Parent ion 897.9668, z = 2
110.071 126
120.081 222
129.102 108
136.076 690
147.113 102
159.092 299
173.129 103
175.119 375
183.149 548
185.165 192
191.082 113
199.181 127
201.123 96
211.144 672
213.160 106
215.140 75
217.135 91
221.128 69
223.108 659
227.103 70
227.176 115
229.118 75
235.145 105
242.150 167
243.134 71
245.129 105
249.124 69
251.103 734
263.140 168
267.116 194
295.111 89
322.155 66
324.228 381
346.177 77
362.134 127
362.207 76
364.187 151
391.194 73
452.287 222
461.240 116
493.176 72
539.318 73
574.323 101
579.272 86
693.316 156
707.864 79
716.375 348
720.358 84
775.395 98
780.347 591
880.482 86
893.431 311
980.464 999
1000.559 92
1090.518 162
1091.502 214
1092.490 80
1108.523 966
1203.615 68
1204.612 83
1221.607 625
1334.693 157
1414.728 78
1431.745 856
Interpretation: SYLPLLQSISNSTSER, 0.99
Elemental formula: C77H127N21O28
Error: +1.7 ppm
Matched intensity: 77%
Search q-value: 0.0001
Neutral mass: 1793.919 Da
Order taken from the database: S1-Y2, S12-T13, S14-E15
Interpreted peaks: 136.076 is immonium Y | 173.129 is int SI-CO | 175.119 is y1 | 183.149 is int LP-CO | 199.181 is int LL-CO | 201.123 is int SI | 211.144 is int LP | 223.108 is a2 | 227.176 is int LL | 242.150 is int LQ | 251.103 is b2 | 324.228 is int LPL | 346.177 is b3-H2O | 364.187 is b3 | 391.194 is y3 | 452.287 is int PLLQ | 461.240 is b4 | 539.318 is int PLLQS | 574.323 is b5 | 579.272 is y5 | 693.316 is y6 | 707.864 is y13-NH3²⁺ | 716.375 is y13²⁺ | 780.347 is y7 | 893.431 is y8 | 980.464 is y9 | 1090.518 is y10-H2O | 1091.502 is y10-NH3 | 1108.523 is y10 | 1221.607 is y11 | 1334.693 is y12 | 1414.728 is y13-NH3 | 1431.745 is y13

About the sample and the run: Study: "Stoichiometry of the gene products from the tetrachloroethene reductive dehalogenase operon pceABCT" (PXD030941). The sample analysed here came from Dehalobacter restrictus. Digestion was done with trypsin. Precursors were fragmented using HCD; instrument: Orbitrap Exploris 480.